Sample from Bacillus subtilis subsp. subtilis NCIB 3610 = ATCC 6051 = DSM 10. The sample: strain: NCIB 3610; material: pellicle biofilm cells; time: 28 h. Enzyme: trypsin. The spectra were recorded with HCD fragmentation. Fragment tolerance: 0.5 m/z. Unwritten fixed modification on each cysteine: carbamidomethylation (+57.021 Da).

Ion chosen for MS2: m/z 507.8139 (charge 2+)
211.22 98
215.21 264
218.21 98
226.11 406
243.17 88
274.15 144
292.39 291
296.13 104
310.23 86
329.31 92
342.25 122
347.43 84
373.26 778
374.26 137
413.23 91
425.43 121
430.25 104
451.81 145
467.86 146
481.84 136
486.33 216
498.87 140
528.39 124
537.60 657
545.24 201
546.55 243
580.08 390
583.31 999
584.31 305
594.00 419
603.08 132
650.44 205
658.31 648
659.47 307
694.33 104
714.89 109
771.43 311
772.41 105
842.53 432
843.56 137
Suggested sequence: ATAIIDLVAK (99%)
Molecular formula: C46H83N11O14
Backbone bonds with an ion: 6 of 9
Organism: Bacillus subtilis
Precursor neutral mass: 1013.613 Da
Order not shown by the fragments: A1-T2, L7-V8, A9-K10
Peak assignments: 218.21 [y2] | 430.25 [y4] | 545.24 [y5] | 658.31 [y6] | 771.43 [y7] | 842.53 [y8] | 226.11 [b3-H2O] | 498.87 [precursor-H2O 2+] | 659.47 [y6 isotope] | 772.41 [y7 isotope] | 843.56 [y8 isotope]